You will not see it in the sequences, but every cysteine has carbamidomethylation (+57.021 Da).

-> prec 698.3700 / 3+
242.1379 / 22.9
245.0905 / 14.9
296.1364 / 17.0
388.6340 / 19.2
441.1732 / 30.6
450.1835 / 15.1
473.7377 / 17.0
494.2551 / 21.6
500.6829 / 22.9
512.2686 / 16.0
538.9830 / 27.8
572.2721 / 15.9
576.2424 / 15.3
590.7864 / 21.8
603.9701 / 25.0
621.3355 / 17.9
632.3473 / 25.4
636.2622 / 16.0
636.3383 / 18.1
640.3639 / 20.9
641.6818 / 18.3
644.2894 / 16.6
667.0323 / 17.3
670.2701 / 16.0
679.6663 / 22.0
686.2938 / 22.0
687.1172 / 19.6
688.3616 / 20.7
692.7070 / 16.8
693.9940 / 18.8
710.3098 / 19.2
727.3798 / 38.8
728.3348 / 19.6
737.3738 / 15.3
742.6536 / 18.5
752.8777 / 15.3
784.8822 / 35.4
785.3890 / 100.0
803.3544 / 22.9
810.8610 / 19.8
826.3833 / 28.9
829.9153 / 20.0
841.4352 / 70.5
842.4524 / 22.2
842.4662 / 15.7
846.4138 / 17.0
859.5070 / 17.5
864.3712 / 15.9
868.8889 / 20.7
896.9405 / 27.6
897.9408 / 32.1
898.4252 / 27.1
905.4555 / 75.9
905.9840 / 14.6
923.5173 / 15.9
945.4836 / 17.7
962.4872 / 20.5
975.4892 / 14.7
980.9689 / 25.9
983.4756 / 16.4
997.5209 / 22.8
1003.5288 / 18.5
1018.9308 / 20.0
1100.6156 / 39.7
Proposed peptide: VAIQLN[+0.9840]DTHPALTVAELMR
Probability correct: 0.70
Other contenders: none of these (0.30)
Measured neutral mass: 2092.088 Da
Assignments: 640.3639: b6 | 688.3616: b13^2+ | 692.7070: prec-NH3^3+ | 727.3798: y13^2+ | 737.3738: b7-H2O | 784.8822: y14^2+ | 841.4352: y15^2+ | 896.9405: y16-NH3^2+ | 905.4555: y16^2+ | 975.4892: b9-H2O | 997.5209: y18^2+ | 1100.6156: y10

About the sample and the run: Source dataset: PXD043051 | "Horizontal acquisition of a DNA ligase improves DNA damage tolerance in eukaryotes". Sample organism: Adineta vaga. Sample conditions: material: whole animal soluble protein extract. The proteins were cleaved with trypsin. Source instrument: timsTOF Pro.